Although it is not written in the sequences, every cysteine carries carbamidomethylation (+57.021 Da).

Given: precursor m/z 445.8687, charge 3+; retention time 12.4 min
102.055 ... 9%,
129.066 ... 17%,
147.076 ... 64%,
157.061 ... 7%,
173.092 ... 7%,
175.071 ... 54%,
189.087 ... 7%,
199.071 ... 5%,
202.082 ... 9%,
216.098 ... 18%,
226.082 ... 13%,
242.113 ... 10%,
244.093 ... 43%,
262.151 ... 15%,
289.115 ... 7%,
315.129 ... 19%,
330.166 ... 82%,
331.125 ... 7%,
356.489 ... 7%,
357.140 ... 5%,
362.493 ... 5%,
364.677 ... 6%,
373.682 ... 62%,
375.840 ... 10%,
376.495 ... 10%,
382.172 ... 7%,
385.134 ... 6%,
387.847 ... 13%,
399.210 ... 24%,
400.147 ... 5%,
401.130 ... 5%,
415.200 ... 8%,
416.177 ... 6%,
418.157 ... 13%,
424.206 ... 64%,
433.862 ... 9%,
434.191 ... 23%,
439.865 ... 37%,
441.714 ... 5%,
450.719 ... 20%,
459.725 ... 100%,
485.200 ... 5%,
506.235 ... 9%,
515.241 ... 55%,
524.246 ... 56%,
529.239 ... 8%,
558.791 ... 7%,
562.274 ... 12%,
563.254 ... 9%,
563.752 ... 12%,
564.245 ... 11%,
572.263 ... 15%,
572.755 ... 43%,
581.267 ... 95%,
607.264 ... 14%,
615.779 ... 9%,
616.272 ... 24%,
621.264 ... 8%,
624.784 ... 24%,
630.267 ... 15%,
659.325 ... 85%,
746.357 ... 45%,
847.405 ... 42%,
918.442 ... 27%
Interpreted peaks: immonium E = 102.055, a2+ = 147.076, b2-H2O+ = 157.061, internal AT = 173.092, b2+ = 175.071, internal TS = 189.087, internal SN = 202.082, internal NE-CO = 216.098, internal NE-H2O = 226.082, internal NE = 244.093, y2+ = 262.151, b3+ = 289.115, internal NEA = 315.129, y5++ = 330.166, internal SNE = 331.125, y6-H2O++ = 364.677, y6++ = 373.682, y10+++ = 387.847, y3+ = 399.210, b4-H2O+ = 400.147, b4-NH3+ = 401.130, y7-H2O++ = 415.200, internal NEAT = 416.177, b4+ = 418.157, y7++ = 424.206, precursor-H2O+++ = 439.865, y8-H2O++ = 450.719, y8++ = 459.725, y9-H2O++ = 515.241, y9++ = 524.246, y4+ = 562.274, y10-H2O++ = 572.263, y10-NH3++ = 572.755, y10++ = 581.267, y11-H2O++ = 615.779, y11-NH3++ = 616.272, y11++ = 624.784, y5+ = 659.325, y6+ = 746.357, y7+ = 847.405, y8+ = 918.442
Suggested sequence: SSNEATSPYHSR (confidence 99%)
Mass error: -0.6 ppm | Backbone bonds with an ion: 10 of 11

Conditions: Frag. method: HCD. Material: synthetic peptides.